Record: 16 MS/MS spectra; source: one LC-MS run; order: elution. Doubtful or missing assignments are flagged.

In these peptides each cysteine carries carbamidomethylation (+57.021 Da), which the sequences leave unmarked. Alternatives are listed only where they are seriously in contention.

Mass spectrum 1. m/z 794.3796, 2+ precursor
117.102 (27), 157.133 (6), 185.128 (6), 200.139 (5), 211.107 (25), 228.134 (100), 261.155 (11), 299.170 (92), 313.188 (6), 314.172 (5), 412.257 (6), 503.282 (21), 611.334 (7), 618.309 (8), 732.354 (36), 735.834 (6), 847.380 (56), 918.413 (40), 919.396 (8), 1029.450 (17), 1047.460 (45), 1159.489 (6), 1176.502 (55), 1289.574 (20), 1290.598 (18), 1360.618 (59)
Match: not identified
Precursor neutral mass: 1586.745 Da

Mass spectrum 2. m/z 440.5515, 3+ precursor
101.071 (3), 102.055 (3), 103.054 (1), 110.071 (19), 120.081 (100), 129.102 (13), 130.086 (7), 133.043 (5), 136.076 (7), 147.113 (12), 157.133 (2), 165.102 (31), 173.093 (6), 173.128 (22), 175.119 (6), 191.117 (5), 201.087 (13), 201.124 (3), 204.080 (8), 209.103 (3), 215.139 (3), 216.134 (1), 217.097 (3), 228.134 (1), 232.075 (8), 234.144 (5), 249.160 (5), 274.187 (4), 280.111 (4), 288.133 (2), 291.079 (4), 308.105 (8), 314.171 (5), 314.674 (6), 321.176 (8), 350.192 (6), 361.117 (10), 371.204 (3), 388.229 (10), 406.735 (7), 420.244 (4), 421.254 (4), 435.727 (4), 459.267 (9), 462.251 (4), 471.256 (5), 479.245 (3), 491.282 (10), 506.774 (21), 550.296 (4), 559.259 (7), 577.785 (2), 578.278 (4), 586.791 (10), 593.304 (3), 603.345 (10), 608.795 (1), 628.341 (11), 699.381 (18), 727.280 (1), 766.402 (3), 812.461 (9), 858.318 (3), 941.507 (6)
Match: FCAEIAHAVSSK
Confidence: 99%
Calculated monoisotopic mass: 1318.6340 Da | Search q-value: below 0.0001 | Precursor neutral mass: 1318.633 Da
Interpreted peaks:
120.081: imm(F)
506.774: y10(2+)
110.071: imm(H)
699.381: y7
201.087: AE internal
129.102: y1-H2O
147.113: y1
628.341: y6
361.117: CAE internal
586.791: y11(2+)
491.282: y5
812.461: y8
204.080: CA-CO internal
321.176: y3
232.075: CA internal
308.105: b2
130.086: y1-NH3
406.735: y8(2+)
314.674: y6(2+)
173.093: AE-CO internal
350.192: y7(2+)
941.507: y9
234.144: y2
471.256: y9(2+)
133.043: imm(C(cam))
314.171: AEI internal
462.251: y9-H2O(2+)
420.244: y4
280.111: a2
578.278: y11-NH3(2+)
209.103: AH internal
102.055: imm(E)
577.785: y11-H2O(2+)
216.134: y2-H2O

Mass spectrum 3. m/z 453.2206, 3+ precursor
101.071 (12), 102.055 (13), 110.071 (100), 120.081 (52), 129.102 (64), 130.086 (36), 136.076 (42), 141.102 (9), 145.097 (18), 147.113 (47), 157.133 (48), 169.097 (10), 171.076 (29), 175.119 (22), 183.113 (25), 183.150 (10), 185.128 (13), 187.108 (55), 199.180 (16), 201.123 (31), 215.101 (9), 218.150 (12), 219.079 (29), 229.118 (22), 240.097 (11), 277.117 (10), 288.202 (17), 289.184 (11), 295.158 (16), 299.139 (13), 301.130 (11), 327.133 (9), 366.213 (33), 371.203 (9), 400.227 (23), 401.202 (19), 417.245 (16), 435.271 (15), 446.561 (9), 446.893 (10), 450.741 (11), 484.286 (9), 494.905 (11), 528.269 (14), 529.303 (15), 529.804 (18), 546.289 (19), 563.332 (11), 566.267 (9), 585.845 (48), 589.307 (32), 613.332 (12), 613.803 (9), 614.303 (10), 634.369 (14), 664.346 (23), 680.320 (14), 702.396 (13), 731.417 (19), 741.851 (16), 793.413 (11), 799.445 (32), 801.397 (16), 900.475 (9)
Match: DMEQQLEIHSK
Confidence: 50%
Runners-up: another sequence or form (50%)
Precursor neutral mass: 1356.640 Da
Interpreted peaks:
110.071: imm(H)
129.102: y1-H2O
147.113: y1
130.086: y1-NH3
219.079: a2
102.055: imm(E)
101.071: imm(Q)
613.332: y5
484.286: y4
371.203: y3

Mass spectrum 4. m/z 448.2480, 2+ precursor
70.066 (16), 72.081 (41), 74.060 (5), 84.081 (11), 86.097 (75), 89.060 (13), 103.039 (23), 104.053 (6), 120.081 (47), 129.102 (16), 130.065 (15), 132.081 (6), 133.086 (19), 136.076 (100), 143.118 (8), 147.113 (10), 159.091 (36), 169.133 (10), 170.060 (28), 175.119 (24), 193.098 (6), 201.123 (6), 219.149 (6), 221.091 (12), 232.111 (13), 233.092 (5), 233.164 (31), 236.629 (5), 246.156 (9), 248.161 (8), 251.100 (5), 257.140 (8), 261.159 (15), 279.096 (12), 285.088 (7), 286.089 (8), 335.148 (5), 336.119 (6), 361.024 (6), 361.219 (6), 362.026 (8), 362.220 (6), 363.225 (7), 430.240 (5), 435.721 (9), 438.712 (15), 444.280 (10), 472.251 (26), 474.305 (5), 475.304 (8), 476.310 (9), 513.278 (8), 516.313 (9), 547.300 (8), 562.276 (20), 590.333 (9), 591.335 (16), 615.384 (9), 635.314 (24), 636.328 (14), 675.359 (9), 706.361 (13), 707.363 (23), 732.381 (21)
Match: unknown
Precursor neutral mass: 894.481 Da

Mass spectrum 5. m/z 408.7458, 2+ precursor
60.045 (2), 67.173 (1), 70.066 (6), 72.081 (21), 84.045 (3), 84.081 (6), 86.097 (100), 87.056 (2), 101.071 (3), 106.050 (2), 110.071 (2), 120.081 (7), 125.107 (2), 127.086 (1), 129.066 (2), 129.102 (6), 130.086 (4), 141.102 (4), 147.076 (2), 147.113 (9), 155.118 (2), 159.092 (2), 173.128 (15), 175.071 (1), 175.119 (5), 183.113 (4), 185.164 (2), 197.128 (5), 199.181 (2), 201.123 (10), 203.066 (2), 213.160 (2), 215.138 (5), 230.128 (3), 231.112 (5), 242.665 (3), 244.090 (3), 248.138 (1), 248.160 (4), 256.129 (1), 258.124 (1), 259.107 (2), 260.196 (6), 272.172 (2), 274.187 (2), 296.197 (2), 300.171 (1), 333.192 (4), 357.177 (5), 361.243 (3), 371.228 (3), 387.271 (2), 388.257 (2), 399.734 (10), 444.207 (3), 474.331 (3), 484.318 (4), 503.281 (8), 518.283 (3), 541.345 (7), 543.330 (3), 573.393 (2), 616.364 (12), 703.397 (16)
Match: LSIDQLK
Confidence: 98%
Calculated monoisotopic mass: 815.4753 Da | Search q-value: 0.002 | Precursor neutral mass: 815.477 Da
Interpreted peaks:
86.097: imm(L/I)
703.397: y6
173.128: a2
616.364: y5
201.123: b2
399.734: prec-H2O(2+)
147.113: y1
503.281: y4
129.102: y1-H2O
84.081: imm(K-NH3)
260.196: y2
357.177: IDQ internal
130.086: y1-NH3
183.113: b2-H2O
371.228: y3-NH3
444.207: SIDQ internal
84.045: imm(Q-NH3)
101.071: imm(Q)
244.090: DQ internal
388.257: y3
60.045: imm(S)
296.197: b3-H2O
300.171: y5-NH3(2+)

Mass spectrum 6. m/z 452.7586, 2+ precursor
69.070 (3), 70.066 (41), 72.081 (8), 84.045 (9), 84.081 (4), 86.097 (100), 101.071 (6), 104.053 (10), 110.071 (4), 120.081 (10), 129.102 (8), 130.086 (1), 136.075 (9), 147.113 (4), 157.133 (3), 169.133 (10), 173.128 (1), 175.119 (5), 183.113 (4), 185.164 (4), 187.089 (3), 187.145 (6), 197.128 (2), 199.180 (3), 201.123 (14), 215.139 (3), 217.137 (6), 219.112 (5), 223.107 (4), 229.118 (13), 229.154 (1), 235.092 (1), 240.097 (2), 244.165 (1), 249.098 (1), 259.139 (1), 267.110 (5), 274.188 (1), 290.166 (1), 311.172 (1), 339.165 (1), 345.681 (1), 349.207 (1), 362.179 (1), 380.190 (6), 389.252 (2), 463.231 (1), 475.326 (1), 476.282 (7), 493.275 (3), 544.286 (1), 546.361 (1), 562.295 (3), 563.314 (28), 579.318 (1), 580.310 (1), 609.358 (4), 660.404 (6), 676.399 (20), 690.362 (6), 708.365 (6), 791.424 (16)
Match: IDISSLTR
Confidence: 95%
Calculated monoisotopic mass: 903.5025 Da | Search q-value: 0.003 | Precursor neutral mass: 903.503 Da
Interpreted peaks:
86.097: imm(L/I)
563.314: y5
676.399: y6
791.424: y7
201.123: a2
229.118: b2
476.282: y4
187.145: LT-CO internal
175.119: y1
215.139: LT internal
197.128: LT-H2O internal
389.252: y3
259.139: y2-NH3

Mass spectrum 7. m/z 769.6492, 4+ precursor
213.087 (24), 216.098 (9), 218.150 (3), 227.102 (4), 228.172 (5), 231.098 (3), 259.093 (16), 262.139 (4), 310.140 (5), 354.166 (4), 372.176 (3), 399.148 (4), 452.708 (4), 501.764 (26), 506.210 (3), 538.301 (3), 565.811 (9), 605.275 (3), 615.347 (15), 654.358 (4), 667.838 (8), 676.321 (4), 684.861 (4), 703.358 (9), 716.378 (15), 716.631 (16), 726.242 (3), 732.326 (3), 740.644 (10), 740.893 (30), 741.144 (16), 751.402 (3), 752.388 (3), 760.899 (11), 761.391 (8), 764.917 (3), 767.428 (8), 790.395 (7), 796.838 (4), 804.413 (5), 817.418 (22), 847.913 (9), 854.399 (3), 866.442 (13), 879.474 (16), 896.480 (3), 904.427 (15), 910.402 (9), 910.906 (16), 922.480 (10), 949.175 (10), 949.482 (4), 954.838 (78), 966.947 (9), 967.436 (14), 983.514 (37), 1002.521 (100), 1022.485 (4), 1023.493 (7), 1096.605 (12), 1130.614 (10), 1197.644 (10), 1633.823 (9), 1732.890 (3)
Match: no confident match
Precursor neutral mass: 3074.568 Da

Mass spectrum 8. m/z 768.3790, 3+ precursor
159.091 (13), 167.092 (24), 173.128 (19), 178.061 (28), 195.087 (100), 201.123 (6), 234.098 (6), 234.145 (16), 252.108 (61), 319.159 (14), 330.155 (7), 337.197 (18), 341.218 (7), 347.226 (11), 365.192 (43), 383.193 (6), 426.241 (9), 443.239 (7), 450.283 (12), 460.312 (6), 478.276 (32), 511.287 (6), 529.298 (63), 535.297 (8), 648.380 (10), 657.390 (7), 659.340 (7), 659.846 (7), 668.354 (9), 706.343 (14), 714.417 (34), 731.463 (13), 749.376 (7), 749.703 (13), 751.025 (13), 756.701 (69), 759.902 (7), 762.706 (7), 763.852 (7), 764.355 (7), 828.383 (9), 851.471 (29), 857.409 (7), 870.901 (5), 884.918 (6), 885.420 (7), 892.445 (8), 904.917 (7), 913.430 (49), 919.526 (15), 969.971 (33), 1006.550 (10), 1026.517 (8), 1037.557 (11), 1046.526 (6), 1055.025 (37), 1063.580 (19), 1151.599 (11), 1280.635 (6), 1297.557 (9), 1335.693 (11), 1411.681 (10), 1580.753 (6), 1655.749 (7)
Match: GHGLIGIEDMENWHGKPLGDK
Confidence: 99%
Calculated monoisotopic mass: 2302.1165 Da | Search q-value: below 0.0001 | Precursor neutral mass: 2302.115 Da
Interpreted peaks:
195.087: b2
529.298: y5
252.108: b3
913.430: y16(2+)
365.192: b4
1055.025: y19(2+)
714.417: y7
969.971: y17(2+)
478.276: b5
851.471: y8
167.092: a2
337.197: a4
319.159: y3
706.343: y12(2+)
159.091: imm(W)
450.283: a5
1151.599: y10
1037.557: y9
648.380: b7
1411.681: y12
828.383: y14(2+)
426.241: y8(2+)
535.297: b6
1026.517: y18(2+)
892.445: b9
762.706: prec-NH3(3+)
764.355: y13(2+) 13C
904.917: y16-NH3(2+)
1655.749: y14
749.376: y20(3+)
885.420: y15(2+) 13C
763.852: y13(2+)
341.218: GLIG internal
657.390: y6
383.193: PLGD internal
511.287: y5-H2O
234.098: b3-H2O
1280.635: y11
884.918: y15(2+)

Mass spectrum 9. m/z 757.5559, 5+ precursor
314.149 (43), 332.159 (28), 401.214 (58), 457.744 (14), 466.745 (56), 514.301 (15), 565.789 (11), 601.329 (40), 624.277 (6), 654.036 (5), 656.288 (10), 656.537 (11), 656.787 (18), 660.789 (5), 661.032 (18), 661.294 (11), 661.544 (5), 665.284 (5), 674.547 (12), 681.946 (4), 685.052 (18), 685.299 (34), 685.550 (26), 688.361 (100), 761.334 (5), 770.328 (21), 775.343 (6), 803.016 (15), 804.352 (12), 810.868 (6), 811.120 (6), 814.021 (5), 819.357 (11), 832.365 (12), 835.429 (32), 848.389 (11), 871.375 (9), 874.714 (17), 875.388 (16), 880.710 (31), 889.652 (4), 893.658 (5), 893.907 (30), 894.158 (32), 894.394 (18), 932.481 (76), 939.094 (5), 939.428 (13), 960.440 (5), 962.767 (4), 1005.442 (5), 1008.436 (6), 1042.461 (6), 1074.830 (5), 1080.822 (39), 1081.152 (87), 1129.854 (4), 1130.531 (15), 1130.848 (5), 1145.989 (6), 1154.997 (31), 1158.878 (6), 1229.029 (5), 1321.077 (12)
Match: no peptide assigned
Precursor neutral mass: 3782.743 Da

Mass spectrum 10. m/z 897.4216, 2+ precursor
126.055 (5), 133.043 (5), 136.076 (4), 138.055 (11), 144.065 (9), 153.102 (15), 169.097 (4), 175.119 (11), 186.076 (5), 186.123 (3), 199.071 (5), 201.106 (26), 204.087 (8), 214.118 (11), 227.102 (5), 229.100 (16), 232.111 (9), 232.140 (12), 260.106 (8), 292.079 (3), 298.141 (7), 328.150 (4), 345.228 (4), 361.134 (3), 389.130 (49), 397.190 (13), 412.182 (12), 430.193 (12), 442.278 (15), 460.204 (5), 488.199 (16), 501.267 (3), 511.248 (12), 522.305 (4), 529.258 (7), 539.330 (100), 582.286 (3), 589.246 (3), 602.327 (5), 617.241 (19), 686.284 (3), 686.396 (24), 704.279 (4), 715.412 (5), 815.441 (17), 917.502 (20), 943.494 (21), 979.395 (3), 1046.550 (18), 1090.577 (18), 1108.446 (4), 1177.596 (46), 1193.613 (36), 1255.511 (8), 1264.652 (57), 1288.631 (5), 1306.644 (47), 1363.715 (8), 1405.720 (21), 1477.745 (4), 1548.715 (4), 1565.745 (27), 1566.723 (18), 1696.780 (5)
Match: not identified
Precursor neutral mass: 1792.829 Da
Some peaks fit a peptide that may have been co-isolated: ESVNVAFETTLQEGLR (2+), giving y1 175.119, y3 345.228, b4 430.193, b5 529.258, y5 602.327, y6 715.412, y8 917.502, y9 1046.550, y10 1193.613, y11 1264.652, y12 1363.715

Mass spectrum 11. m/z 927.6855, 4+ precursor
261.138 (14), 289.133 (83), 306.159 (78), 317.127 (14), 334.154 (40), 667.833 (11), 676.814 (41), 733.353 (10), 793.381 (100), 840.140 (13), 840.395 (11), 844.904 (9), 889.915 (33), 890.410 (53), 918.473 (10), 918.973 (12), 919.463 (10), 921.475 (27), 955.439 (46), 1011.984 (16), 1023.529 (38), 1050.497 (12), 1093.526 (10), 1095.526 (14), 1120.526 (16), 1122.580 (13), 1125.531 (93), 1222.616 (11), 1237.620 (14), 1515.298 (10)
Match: WFPEGTRPYFFQEIMSNQDNDAIKPQEYTR
Confidence: 60%
Runners-up: another sequence or form (40%)
Precursor neutral mass: 3706.713 Da
Interpreted peaks:
793.381: y6
1125.531: y28(3+)
306.159: a2
890.410: y15(2+) 13C
955.439: y16(2+)
334.154: b2
889.915: y15(2+)
921.475: y7
1011.984: y17(2+)
667.833: y11(2+)

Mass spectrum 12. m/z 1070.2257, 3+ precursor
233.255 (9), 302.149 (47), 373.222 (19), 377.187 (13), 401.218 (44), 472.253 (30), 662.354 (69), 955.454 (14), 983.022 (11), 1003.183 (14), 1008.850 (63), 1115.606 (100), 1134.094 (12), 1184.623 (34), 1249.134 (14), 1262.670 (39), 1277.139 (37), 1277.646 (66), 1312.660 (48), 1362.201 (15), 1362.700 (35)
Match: LAPGFVAGETTNSPEFLSKFPLGSVPAFEAK
Confidence: 60%
Runners-up: another sequence or form (40%)
Precursor neutral mass: 3207.655 Da
Interpreted peaks:
1115.606: y11
662.354: y6
1277.646: y24(2+) 13C
1008.850: y29(3+)
1312.660: y25(2+)
302.149: PGF internal
401.218: PGFV internal
1262.670: y12
1277.139: y24(2+)
1362.700: y26(2+) 13C
472.253: PGFVA internal
373.222: KFP internal
1362.201: y26(2+)

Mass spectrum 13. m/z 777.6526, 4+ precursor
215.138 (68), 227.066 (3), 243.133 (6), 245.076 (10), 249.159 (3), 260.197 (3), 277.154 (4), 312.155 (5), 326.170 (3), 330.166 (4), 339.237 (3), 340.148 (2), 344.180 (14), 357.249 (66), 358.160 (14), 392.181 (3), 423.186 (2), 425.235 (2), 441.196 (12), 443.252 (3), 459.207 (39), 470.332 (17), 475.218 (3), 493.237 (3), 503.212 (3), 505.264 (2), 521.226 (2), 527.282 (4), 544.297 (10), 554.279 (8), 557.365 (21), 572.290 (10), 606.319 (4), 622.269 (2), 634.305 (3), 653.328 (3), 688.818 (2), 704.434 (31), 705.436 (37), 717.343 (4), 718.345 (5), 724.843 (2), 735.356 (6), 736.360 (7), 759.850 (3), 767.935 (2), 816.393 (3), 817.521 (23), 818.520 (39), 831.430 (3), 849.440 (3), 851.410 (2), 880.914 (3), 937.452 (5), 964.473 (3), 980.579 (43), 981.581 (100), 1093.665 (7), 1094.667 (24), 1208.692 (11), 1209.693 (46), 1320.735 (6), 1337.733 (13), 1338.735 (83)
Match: SKPAVVPDLNNVIEIAAGGMHSICLTADSK
Confidence: 60%
Runners-up: another sequence or form (40%)
Precursor neutral mass: 3106.581 Da
Interpreted peaks:
937.452: y18(2+)
759.850: y15(2+)
880.914: y17(2+)
816.393: y16(2+)
688.818: y13(2+)
Likely co-fragmented peptide: TLEDIYLFSLPIK (2+), giving b2 215.138, y2 260.197, b3 344.180, y3 357.249, b4 459.207, y4 470.332, y5 557.365, b5 572.290, y6 704.434, b6 735.356, y8 980.579, y9 1093.665, y10 1208.692, y11 1337.733

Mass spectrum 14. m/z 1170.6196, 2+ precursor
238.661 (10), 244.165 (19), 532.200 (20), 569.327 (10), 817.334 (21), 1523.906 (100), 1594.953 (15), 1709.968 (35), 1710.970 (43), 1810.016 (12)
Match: SDSNQVDAPSASILIDSVALIPK
Confidence: 60%
Runners-up: another sequence or form (40%)
Precursor neutral mass: 2339.225 Da
Interpreted peaks:
1523.906: y15
1710.970: y17 13C
1709.968: y17
817.334: b8
532.200: b5
244.165: y2
1594.953: y16
569.327: PSASIL internal

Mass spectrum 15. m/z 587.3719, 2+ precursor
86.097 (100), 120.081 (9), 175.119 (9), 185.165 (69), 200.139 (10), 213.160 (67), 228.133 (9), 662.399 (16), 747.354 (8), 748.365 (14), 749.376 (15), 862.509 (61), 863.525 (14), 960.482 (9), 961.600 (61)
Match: VLVSLLNLFR
Confidence: 90%
Calculated monoisotopic mass: 1172.7281 Da | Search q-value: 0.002 | Precursor neutral mass: 1172.729 Da
Interpreted peaks:
86.097: imm(L/I)
185.165: a2
213.160: b2
862.509: y7
662.399: y5
200.139: LN-CO internal
120.081: imm(F)
175.119: y1
228.133: LN internal

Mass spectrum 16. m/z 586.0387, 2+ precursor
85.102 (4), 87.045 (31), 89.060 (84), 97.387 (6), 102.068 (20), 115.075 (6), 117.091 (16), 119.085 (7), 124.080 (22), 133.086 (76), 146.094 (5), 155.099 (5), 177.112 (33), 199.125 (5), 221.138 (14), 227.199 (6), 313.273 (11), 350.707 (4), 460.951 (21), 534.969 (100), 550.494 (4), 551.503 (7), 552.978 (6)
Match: no reliable match
Precursor neutral mass: 1170.063 Da

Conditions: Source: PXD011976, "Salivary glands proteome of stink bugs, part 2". The sample under study is from Nezara viridula. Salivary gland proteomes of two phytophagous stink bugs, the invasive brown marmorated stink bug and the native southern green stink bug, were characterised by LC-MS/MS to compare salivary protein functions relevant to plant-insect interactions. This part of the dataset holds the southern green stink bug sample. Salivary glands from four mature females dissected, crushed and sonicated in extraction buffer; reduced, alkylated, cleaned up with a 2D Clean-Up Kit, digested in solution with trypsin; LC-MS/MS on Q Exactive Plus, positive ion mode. The sample: material: salivary glands; sex and stage: mature female; extract: soluble protein extract, trypsin digest. The digestion used trypsin. The mass spectrometer used for acquisition was Q Exactive Plus.